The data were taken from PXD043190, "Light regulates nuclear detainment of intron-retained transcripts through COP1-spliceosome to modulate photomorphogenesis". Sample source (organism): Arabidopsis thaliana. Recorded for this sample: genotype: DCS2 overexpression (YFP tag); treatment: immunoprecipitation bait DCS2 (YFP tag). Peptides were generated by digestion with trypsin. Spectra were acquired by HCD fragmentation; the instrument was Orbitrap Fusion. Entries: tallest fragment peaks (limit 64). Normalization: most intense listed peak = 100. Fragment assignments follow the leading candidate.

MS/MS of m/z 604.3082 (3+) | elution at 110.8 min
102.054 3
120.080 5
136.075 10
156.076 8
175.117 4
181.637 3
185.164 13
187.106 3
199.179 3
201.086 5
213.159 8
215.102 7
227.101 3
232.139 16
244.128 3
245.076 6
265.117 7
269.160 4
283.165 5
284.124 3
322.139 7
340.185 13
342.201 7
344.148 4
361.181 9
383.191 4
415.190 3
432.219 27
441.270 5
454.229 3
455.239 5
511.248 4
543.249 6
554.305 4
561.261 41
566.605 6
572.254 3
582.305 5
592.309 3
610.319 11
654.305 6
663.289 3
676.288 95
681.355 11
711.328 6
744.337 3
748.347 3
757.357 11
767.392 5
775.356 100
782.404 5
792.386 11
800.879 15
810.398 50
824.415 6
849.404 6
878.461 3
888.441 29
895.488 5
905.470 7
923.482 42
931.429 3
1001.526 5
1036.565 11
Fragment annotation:
175.12: y1 +R
232.14: y2 +G
361.18: y3 +E
432.22: y4 +A
561.26: y5 +E
676.29: y6 +D
775.36: y7 +V
888.44: y8 +I
1001.53: y9 +L
383.19: b4
610.32: b7 +GGL
681.36: b8 +A
810.40: b9 +E
923.48: b10 +L
1036.57: b11 +I
415.19: y4-NH3
543.25: y5-H2O
592.31: b7-H2O
792.39: b9-H2O
905.47: b10-H2O
782.40: a9
895.49: a10
185.16: internal IV-CO
187.11: internal VD-CO
201.09: internal AE
213.16: internal IV
215.10: internal VD
227.10: internal PE
245.08: internal DE
284.12: internal GPE
441.27: internal LIVD
454.23: internal PEGGL
102.05: immonium E
Peptide: VGPEGGLAELIVDEAEGR
Reliability: 0.99
Molecular formula: C77H127N21O29 | Theoretical neutral mass: 1809.9109 Da | Precursor error: -4.5 ppm | Intensity explained: 76% | Bond coverage: 12 of 17 | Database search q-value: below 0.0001 | Precursor neutral mass: 1809.903 Da | Residues whose order the peaks leave open: V1-E4, G5-L7